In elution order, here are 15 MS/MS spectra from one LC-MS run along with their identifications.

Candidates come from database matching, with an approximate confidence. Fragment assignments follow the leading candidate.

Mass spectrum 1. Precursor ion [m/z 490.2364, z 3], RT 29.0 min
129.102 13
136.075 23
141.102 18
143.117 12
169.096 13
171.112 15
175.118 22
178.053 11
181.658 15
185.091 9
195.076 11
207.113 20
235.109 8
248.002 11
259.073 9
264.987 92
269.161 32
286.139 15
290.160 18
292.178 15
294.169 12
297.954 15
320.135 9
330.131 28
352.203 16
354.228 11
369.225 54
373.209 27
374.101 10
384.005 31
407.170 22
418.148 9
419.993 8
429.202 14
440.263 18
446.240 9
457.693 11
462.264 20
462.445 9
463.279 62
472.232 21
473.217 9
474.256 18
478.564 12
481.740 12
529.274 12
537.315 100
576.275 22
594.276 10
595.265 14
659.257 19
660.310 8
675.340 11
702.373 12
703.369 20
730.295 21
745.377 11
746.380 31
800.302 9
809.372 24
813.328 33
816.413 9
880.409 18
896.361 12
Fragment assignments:
y1	175.118
y3	369.225
y4	440.263
y5	537.315
y5++	269.161
b3	320.135
b6	659.257
b6++	330.131
b7	730.295
b8-H2O	813.328
b8-H2O++	407.170
b9-H2O++	457.693
Ranked matches:
* (pyro)-QAHHSDATTPAPPR | firm
Error: +1.3 ppm | Precursor neutral mass: 1467.687 Da

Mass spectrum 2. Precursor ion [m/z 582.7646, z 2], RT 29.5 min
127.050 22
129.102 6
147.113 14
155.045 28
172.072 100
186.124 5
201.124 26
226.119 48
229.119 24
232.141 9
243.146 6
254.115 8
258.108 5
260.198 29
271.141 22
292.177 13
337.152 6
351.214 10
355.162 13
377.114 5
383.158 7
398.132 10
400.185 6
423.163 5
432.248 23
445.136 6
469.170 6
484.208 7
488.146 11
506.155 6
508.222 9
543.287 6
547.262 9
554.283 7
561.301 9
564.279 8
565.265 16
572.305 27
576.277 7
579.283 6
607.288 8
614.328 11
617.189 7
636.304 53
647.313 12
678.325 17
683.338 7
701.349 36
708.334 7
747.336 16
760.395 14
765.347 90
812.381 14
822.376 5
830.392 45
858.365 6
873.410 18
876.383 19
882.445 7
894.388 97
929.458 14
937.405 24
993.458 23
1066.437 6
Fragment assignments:
y1	147.113
y2	260.198
y4	432.248
y5	579.283
y6	636.304
y7	765.347
y8	894.388
y9	993.458
b2	172.072
b3	271.141
b4	400.185
y1-H2O	129.102
y6-CH4SO	572.305
y7-CH4SO	701.349
y7-H2O	747.336
y8-CH4SO	830.392
y8-H2O	876.383
y9-CH4SO	929.458
b2-NH3	155.045
b3-NH3	254.115
b4-NH3	383.158
a3	243.146
internal VE-CO	201.124
internal VE	229.119
internal GM(ox)GD	377.114
Ranked matches:
* GNVEEGM(ox)GDIK | firm
Error: +1.5 ppm | Precursor neutral mass: 1163.515 Da

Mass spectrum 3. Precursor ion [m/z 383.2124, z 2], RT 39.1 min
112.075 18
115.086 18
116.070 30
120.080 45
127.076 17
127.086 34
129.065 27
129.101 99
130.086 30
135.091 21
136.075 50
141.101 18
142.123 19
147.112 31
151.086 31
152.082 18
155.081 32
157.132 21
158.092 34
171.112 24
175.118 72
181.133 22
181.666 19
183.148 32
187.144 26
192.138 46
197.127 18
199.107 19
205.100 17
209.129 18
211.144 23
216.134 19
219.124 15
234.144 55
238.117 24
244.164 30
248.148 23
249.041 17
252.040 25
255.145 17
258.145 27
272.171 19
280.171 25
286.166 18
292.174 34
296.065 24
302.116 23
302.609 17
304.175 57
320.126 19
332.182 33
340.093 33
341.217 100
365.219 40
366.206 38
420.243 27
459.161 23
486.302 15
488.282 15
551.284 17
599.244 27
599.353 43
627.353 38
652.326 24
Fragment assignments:
y1	147.112
y2	234.144
y4	420.243
y5	551.284
y6	652.326
y1-H2O	129.101
y1-NH3	130.086
y2-H2O	216.134
b2-H2O	197.127
a2	187.144
Ranked matches:
* ITMSVSK | good
Error: +0.0 ppm | Precursor neutral mass: 764.410 Da

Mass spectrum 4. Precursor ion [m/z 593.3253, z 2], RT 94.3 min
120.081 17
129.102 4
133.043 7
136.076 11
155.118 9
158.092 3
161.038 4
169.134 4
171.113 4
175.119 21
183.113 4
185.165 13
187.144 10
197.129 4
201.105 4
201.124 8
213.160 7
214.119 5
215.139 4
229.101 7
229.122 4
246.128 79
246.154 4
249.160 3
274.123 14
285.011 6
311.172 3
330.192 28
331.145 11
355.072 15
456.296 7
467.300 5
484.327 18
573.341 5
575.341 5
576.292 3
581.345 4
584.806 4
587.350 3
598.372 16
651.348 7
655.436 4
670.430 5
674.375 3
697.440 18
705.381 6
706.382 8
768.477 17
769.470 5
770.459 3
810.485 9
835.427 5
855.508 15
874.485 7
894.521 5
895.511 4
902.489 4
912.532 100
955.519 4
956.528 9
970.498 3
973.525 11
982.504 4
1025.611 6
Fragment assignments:
y1	175.119
y4	484.327
y5	598.372
y6	697.440
y7	768.477
y8	855.508
y9	912.532
y10	1025.611
b2	274.123
b3	331.145
y1-NH3	158.092
y4-NH3	467.300
y5-NH3	581.345
y9-H2O	894.521
y9-NH3	895.511
a1	133.043
a2	246.128
internal PV-CO	169.134
internal LG	171.113
internal VL-CO	185.165
internal PV	197.129
internal VL	213.160
internal VN	214.119
internal VNP	311.172
Ranked matches:
* C(cam)LGSAVNPVLR | firm
Error: +2.1 ppm | Precursor neutral mass: 1184.636 Da

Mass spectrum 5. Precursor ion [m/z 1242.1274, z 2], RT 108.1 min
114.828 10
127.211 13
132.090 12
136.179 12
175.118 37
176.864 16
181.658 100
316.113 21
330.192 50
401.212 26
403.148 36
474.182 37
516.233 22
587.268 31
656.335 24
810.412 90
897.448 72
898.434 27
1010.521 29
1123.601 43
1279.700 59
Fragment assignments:
y1	175.118
y3	401.212
y6	656.335
y8	810.412
y9	897.448
y10	1010.521
y11	1123.601
y13	1279.700
b5	516.233
b6	587.268
internal DEA	316.113
internal SDEA	403.148
Ranked matches:
* LSDEAAVAGQFDGVLLSPGPGTPER | good
Error: +2.5 ppm | Precursor neutral mass: 2482.240 Da

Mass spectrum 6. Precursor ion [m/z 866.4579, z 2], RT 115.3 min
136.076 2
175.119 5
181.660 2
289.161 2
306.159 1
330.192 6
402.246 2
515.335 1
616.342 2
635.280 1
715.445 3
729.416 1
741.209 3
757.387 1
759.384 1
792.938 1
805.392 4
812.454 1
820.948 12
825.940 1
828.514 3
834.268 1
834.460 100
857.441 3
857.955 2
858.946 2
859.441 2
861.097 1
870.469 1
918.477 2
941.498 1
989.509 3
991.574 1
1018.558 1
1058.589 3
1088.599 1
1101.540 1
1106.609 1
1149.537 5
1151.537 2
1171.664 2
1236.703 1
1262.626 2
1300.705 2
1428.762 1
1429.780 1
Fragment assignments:
y1	175.119
y5	616.342
y6	729.416
y9	1058.589
y10	1171.664
y13++	792.938
b11	1300.705
b12	1428.762
b11-CH4SO	1236.703
precursor-CH4SO++	834.460
precursor-H2O++	857.441
precursor-NH3++	857.955
Ranked matches:
* M(ox)RQEITEVIALQER | good
Error: +1.6 ppm | Precursor neutral mass: 1730.901 Da
Probably co-isolated: YGM(ox)TLC(cam)ALGIAEEMR [z=2] - y2 306.159, y5 635.280, y7 805.392, y8 918.477, y9 989.509, y10 1149.537, y11 1262.626

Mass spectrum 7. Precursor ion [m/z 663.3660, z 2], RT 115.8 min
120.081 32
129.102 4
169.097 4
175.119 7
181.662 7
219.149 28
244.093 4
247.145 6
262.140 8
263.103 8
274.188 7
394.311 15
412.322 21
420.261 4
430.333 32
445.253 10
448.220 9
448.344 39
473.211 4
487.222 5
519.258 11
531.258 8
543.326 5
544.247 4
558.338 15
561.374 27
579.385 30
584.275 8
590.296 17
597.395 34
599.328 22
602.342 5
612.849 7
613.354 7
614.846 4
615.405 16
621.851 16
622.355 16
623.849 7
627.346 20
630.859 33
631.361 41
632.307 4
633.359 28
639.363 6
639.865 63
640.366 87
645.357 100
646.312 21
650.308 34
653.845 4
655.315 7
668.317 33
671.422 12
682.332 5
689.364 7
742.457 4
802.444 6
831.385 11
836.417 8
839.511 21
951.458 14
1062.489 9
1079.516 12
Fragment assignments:
y1	175.119
y4	445.253
y5	558.338
y6	671.422
y7	742.457
y8	839.511
y8++	420.261
b4	487.222
b5	584.275
b6	655.315
y11-NH3++	599.328
immonium F	120.081
Ranked matches:
* (pyro)-QLFDPALLAQAR | good
Error: +2.6 ppm | Precursor neutral mass: 1324.717 Da
Probably co-isolated: FVQDFVAAWDK [z=2] - b2 247.145, y2 262.140, y3 448.220, y4 519.258, y5 590.296, y6 689.364, y8 951.458, y9 1079.516

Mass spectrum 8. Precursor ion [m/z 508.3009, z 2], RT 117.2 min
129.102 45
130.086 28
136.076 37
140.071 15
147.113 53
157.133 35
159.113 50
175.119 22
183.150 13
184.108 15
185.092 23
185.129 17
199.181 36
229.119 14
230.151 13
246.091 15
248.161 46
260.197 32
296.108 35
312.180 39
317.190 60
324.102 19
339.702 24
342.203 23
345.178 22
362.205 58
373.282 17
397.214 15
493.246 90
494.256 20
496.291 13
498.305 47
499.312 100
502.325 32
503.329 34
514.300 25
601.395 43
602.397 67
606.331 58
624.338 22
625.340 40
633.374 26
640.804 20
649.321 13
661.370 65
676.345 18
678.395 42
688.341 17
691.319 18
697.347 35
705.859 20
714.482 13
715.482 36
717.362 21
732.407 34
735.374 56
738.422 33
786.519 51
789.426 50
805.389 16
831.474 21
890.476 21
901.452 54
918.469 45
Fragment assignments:
y1	175.119
y4	514.300
y5	661.370
y6	732.407
y7	831.474
b2	185.129
y4-H2O	496.291
a2	157.133
Ranked matches:
* ALVAFPEIR | good
Error: +1.0 ppm | Precursor neutral mass: 1014.587 Da
Probably co-isolated: QTALVELLK [z=2] - y1 147.113, y2 260.197, y3 373.282, y4 502.325, y5 601.395, y6 714.482

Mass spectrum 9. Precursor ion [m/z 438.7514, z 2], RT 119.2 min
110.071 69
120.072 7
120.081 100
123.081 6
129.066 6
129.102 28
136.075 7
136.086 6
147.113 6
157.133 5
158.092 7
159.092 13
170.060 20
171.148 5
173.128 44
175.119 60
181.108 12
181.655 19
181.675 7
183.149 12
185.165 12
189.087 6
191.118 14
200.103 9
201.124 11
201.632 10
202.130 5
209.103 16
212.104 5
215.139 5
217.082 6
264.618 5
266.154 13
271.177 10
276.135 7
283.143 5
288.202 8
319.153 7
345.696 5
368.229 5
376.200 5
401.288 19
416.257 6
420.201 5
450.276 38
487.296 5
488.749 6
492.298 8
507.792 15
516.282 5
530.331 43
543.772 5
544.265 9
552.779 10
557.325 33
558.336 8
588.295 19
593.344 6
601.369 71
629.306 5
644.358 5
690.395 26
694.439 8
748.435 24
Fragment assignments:
y1	175.119
y2	288.202
y3	401.288
y4	530.331
y5	601.369
y6	748.435
b2	129.066
b3	276.135
y1-NH3	158.092
y2-NH3	271.177
immonium F	120.081
Ranked matches:
* GAFAELLR | firm
Error: +2.0 ppm | Precursor neutral mass: 875.488 Da

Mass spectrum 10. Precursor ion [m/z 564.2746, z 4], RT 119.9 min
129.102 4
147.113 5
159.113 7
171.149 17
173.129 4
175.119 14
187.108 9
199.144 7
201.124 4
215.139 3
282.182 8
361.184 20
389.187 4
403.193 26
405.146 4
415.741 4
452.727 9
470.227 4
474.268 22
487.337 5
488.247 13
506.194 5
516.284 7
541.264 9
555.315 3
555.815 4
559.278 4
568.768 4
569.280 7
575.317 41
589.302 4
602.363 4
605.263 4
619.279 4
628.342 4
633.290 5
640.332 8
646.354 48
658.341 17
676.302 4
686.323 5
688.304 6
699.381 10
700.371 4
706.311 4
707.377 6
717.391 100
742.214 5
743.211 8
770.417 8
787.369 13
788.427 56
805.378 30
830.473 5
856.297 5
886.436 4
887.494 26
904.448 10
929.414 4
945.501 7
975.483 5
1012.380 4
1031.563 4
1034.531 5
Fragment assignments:
y1	147.113
y4	487.337
y5	602.363
y6	717.391
y7	830.473
y7++	415.741
y8	945.501
y16++	929.414
b2	199.144
y1-H2O	129.102
y2-NH3	201.124
y6-H2O	699.381
a2	171.149
Ranked matches:
* VVVVDC(cam)HDNGDVDLDDLRAK | good
Error: -0.1 ppm | Precursor neutral mass: 2253.069 Da
Probably co-isolated: VSITDAAM(ox)VAAATLADR [z=3] - y1 175.119, b2 187.108, y3 361.184, y4 474.268, y5 575.317, y6 646.354, b7 658.341, y8 788.427, b8 805.378, y9 887.494, b9 904.448, b10 975.483, y10 1034.531

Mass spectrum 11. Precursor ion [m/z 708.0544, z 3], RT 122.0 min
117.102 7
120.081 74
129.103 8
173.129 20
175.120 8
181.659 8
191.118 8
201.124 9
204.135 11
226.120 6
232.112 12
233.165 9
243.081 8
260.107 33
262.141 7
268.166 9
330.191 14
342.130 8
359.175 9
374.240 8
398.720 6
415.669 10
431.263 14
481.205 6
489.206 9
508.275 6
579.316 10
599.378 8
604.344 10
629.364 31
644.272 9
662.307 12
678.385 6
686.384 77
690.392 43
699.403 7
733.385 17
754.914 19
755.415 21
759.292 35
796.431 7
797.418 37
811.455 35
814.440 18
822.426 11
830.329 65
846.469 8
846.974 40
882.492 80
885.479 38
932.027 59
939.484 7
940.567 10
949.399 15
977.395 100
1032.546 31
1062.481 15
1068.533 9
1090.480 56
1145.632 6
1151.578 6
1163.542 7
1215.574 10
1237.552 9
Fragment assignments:
y1	175.120
y8	814.440
y14++	690.392
y15++	754.914
y16++	811.455
y17++	846.974
y18++	882.492
y19++	932.027
b2	260.107
b3	359.175
y8-H2O	796.431
y8-NH3	797.418
y8-H2O++	398.720
b8-H2O	822.426
a2	232.112
y15++ isotope	755.415
Ranked matches:
* VC(cam)VAALEPAAGLRDTVPVGAR | good
Error: +2.3 ppm | Precursor neutral mass: 2121.141 Da
Probably co-isolated: RDDAADDAFLFAQGPTGGLGK [z=3] - y2 204.135, y4 374.240, y5 431.263, y7 629.364, y8 686.384, b7 759.292, b8 830.329, y10 885.479, b9 977.395, y11 1032.546, b10 1090.480, y12 1145.632, b11 1237.552

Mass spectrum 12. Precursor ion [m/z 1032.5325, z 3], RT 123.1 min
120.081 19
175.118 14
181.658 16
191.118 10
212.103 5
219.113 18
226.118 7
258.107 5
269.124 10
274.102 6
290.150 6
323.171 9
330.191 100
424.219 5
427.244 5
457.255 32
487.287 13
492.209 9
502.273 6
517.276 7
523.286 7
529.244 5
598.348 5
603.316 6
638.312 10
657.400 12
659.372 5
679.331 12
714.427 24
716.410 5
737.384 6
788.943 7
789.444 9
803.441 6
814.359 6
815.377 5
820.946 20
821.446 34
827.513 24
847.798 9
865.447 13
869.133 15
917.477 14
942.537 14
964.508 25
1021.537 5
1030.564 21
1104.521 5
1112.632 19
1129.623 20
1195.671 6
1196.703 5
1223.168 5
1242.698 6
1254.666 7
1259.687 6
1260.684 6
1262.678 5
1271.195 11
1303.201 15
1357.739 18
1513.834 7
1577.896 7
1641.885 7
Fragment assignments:
y1	175.118
y6	657.400
y7	714.427
y8	827.513
y9	942.537
y11	1112.632
y12	1259.687
y16++	820.946
b2	219.113
b3	290.150
b5	492.209
b8	814.359
y16-CH4SO++	788.943
a2	191.118
internal GPG	212.103
internal AAD	258.107
internal PNG	269.124
internal ADS	274.102
internal PPQ	323.171
internal PPQT	424.219
internal PPQTV	523.286
internal PNGLM(ox)	529.244
internal PPQTVD	638.312
immonium F	120.081
y16-CH4SO++ isotope	789.444
y16++ isotope	821.446
y12 isotope	1260.684
Ranked matches:
* FAADSPPQTVDVGAVPNGLM(ox)GLDIGPGSIKR | good
Error: -0.0 ppm | Precursor neutral mass: 3094.576 Da
Probably co-isolated: DTDGYGVDIVLNSLTGAAQR [z=2] - y5 502.273, y7 716.410, y8 803.441, y9 917.477, y10 1030.564, y13 1357.739, y15 1513.834

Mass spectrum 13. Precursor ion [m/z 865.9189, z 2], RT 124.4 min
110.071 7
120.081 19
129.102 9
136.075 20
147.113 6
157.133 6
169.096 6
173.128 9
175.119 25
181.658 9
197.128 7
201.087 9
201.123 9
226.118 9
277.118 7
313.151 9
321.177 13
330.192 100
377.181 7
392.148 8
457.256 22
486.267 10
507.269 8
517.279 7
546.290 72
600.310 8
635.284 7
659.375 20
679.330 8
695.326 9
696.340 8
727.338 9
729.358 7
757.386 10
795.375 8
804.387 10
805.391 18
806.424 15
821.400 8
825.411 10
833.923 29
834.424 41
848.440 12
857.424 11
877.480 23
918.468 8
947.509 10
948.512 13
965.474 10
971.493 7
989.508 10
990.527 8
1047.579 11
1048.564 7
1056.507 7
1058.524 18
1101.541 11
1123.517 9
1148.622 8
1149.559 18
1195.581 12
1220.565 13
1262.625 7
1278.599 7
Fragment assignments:
y1	175.119
y4	486.267
y5	600.310
y6	729.358
y8	971.493
y9	1058.524
y10	1195.581
precursor-CH4SO++	833.923
immonium H	110.071
immonium F	120.081
precursor-CH4SO++ isotope	834.424
Ranked matches:
* LFQM(ox)HSNKENPVDR | good
Error: +1.5 ppm | Precursor neutral mass: 1729.823 Da
Probably co-isolated: EAVDFELPAPGSYATGIAFLPQSSK [z=3] - y1 147.113, b2 201.087, y3 321.177, y5 546.290, y6 659.375, y8 877.480, y10 1047.579

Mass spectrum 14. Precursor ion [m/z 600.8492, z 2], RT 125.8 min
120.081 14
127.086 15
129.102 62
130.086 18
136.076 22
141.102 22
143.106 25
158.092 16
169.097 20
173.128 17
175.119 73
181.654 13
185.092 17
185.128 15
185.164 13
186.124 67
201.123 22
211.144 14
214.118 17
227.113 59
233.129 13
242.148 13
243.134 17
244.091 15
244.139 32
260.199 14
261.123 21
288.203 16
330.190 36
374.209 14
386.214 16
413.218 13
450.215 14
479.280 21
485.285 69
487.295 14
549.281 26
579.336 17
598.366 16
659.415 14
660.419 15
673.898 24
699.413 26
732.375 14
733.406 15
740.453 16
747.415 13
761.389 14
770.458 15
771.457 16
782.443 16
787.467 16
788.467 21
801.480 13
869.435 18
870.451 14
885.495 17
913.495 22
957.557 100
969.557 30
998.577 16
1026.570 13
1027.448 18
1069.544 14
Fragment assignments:
y1	175.119
y2	288.203
y6	747.415
y6++	374.209
y8	957.557
y8++	479.280
b2	244.139
b7	782.443
b8	913.495
b9	1026.570
y1-NH3	158.092
b2-NH3	227.113
a8	885.495
a9	998.577
Ranked matches:
* SRPLITNMIR | firm
Error: +2.5 ppm | Precursor neutral mass: 1199.684 Da

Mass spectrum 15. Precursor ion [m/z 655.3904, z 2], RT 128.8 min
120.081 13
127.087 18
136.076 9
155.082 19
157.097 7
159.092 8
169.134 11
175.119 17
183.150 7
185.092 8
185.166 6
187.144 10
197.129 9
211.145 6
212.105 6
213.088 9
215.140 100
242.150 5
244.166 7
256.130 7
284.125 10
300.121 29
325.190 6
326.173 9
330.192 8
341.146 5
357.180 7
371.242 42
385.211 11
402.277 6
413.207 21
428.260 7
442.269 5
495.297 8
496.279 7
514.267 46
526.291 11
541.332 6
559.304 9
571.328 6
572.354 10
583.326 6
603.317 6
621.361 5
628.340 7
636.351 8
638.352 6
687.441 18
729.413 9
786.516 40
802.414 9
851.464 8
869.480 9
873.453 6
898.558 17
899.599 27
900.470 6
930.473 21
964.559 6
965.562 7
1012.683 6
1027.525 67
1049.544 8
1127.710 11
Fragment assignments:
y2	215.140
b2	242.150
b8	869.480
y2-H2O	197.129
b5-H2O	495.297
b5-NH3	496.279
b8-H2O	851.464
b9-H2O	964.559
b9-H2O isotope	965.562
Ranked matches:
* QLATVIDQLLPV | good
Error: +0.7 ppm | Precursor neutral mass: 1308.766 Da

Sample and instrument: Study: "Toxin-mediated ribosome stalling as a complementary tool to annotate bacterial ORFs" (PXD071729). Source organism: Mycobacterium tuberculosis H37Rv. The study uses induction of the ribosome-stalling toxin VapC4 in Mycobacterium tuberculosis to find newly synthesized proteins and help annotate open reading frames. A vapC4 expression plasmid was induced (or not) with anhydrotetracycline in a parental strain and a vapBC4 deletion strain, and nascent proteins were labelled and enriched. The peptides come from proteins digested with trypsin. The peptides were measured on Orbitrap Eclipse.